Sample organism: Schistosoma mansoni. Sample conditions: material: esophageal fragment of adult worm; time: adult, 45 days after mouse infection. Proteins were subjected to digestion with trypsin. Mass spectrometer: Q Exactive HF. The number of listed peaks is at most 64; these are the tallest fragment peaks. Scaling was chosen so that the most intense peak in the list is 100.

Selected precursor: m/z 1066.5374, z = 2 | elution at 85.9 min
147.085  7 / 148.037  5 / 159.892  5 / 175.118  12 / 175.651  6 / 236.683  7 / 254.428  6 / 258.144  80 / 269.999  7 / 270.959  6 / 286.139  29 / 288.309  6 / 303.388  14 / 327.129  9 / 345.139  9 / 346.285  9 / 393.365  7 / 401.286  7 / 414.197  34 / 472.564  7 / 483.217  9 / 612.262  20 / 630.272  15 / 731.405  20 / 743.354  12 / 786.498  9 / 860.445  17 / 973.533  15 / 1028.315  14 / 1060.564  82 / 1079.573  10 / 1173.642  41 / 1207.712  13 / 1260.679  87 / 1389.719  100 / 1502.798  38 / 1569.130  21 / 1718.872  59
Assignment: [+57.0215]-DLQSEIESLSLENSELIR (confidence 0.65); alternatively D[+57.0215]LQSEIESLSLENSELIR (confidence 0.05); alternatively something else (confidence 0.30)
The peaks do not settle the modification site.
Precursor neutral mass: 2131.060 Da
Peak assignments for the first candidate: 1389.719 -> y12, 1260.679 -> y11, 1060.564 -> y9, 258.144 -> a2, 1718.872 -> y15, 1173.642 -> y10, 1502.798 -> y13, 414.197 -> b3, 286.139 -> b2, 612.262 -> b5-H2O, 731.405 -> y6, 860.445 -> y7, 630.272 -> b5, 973.533 -> y8, 175.118 -> y1, 743.354 -> b6, 345.139 -> internal-QSE, 483.217 -> b4-H2O, 327.129 -> internal-QSE-H2O, 401.286 -> y3